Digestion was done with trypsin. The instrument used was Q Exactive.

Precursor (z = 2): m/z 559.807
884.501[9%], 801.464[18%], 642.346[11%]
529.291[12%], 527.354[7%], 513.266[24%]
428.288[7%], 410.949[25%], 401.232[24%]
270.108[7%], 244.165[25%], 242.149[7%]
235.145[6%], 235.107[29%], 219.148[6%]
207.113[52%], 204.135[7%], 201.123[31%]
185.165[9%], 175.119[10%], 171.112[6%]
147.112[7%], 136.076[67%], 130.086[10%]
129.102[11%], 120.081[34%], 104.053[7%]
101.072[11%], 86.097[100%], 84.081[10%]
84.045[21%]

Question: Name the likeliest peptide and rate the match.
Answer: AYEEVVALPK - confident, 99%

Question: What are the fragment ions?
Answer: E-H2O immonium = 84.045; K-NH3 immonium = 84.081; L/I immonium = 86.097; y1-H2O = 129.102; y1-NH3 = 130.086; Y immonium = 136.076; y1 = 147.112; int. VA = 171.112; a2 = 207.113; b2 = 235.107; y2 = 244.165; y4 = 428.288; y5 = 527.354; y8 = 884.501

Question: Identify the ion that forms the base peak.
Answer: m/z 86.097 is identified as L/I immonium, representing the immonium ion of leucine or isoleucine.

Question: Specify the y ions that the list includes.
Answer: y1, y2, y4, y5 and y8.